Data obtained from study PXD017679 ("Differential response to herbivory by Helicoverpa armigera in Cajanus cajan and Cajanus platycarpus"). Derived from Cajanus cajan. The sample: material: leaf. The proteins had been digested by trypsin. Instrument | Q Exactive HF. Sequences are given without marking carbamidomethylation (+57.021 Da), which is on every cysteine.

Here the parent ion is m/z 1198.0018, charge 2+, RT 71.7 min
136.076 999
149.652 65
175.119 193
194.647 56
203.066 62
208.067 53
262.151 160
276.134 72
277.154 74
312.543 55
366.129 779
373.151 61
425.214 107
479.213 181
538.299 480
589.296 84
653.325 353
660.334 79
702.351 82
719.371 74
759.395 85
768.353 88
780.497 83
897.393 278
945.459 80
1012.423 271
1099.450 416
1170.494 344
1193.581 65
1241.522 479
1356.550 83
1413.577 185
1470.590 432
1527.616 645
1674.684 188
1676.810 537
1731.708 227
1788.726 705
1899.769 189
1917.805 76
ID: SDYLQGGFGGGDAASDEDDLYSR
Confidence: 99%
Close rivals: nothing close
Modifications: none
Chemical formula: C100H143N27O42
Calculated monoisotopic mass: 2393.9884 Da
Share of listed intensity explained: 83%
Backbone bonds with an ion: 21 of 22
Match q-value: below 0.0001
Protein: 26S protease regulatory subunit 6B isogeny (KK1_020308, A0A151U9T4)
Location: 25-47
Species: Cajanus cajan
Annotated peaks:
* 136.076 = immonium Y
* 366.129 = b3
* 1788.726 = y18
* 1527.616 = y15
* 538.299 = y4
* 1241.522 = y11
* 1470.590 = y14
* 1099.450 = y9
* 653.325 = y5
* 1170.494 = y10
* 897.393 = y7
* 1012.423 = y8
* 1731.708 = y17
* 175.119 = y1
* 1899.769 = y19-NH3
* 1674.684 = y16
* 1413.577 = y13
* 479.213 = b4
* 262.151 = y2
* 425.214 = y3
* 768.353 = y6
* 1356.550 = y12
* 277.154 = int YL
* 203.066 = b2